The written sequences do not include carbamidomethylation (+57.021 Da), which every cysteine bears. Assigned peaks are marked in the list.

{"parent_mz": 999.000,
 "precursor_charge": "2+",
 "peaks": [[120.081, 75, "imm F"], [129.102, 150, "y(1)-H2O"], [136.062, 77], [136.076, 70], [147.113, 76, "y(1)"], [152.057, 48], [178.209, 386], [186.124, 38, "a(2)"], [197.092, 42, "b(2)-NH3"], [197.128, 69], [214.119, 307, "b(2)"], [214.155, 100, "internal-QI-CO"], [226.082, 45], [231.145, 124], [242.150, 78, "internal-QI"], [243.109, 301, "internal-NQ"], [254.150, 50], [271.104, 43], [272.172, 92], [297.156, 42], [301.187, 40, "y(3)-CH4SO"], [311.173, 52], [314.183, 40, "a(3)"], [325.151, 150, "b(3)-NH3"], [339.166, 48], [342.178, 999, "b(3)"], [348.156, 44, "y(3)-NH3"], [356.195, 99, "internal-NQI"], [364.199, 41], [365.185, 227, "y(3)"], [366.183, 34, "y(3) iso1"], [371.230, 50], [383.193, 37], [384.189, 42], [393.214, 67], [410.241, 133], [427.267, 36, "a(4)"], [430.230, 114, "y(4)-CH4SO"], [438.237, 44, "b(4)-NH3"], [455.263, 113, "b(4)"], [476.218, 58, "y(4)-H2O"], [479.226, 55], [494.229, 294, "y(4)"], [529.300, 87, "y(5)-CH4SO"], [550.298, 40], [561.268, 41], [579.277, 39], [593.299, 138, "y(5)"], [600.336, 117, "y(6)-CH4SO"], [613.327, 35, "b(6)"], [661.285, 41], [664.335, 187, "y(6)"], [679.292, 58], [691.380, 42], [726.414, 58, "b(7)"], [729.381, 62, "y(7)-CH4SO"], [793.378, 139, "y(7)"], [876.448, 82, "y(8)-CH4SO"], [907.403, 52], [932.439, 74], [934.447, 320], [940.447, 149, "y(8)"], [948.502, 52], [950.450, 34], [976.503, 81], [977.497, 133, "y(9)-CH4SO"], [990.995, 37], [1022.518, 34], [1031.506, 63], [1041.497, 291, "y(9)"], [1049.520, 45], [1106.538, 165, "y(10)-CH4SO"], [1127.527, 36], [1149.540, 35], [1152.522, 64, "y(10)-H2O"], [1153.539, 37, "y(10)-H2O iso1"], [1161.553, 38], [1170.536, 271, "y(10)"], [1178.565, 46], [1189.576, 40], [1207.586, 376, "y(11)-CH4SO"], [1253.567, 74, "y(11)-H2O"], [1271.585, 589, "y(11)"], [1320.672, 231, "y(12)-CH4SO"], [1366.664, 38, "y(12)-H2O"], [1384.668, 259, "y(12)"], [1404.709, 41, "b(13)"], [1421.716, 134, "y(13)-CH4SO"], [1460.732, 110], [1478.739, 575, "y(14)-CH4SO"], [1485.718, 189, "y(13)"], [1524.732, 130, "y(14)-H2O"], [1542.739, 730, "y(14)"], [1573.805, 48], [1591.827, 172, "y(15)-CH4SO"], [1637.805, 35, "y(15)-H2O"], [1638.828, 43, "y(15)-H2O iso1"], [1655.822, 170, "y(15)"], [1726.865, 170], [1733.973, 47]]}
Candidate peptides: {"VNQIGTLTETFEAVEM[Oxidation]AK": "near certain, 99%"}
Formula: C86H141N21O31S
Share of listed intensity explained: 74%
Bonds covered: 15 of 17
Precursor neutral mass: 1995.985 Da

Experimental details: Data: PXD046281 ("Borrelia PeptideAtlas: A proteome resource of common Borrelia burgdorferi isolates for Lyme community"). Biological source: Borreliella burgdorferi.